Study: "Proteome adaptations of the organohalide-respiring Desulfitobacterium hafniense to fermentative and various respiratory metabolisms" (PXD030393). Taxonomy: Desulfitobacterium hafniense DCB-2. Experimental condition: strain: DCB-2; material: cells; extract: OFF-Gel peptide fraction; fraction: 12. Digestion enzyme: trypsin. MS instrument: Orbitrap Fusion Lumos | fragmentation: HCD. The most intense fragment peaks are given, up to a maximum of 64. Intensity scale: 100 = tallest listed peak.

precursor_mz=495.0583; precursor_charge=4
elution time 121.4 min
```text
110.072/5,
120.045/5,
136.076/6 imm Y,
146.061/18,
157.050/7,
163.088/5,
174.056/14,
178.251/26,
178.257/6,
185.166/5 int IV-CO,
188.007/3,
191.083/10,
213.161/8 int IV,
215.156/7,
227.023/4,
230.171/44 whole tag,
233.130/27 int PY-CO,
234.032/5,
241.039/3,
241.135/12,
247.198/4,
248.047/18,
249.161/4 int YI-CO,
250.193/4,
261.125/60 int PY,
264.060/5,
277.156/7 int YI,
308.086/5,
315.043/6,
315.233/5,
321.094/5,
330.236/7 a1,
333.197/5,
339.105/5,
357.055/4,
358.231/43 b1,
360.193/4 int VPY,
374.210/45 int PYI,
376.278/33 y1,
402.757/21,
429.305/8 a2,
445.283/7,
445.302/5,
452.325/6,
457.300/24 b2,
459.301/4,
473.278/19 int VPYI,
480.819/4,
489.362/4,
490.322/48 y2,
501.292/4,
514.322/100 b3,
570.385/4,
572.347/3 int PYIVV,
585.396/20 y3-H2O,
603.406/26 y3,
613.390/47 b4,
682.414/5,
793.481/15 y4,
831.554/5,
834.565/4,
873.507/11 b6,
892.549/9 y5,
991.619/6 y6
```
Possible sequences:
- [TMT6plex]-QVGVPYIVVW[Trp->Kynurenin]LNK[TMT6plex]: 0.90
Modified residues: a TMT 6/10/11-plex tag on the N-terminus, oxidation to kynurenine on W10 and a TMT 6/10/11-plex tag on K13
Chemical formula: C89[13C]8H155N19[15N]2O22
Theoretical neutral mass: 1976.1865 Da
Bonds covered: 11 of 12
Source protein: Elongation factor Tu (tuf, B8G1W4)
Protein positions: 125-137
Species: Desulfitobacterium hafniense
Measured neutral mass: 1976.204 Da
Stretches of unproven order: P5-Y6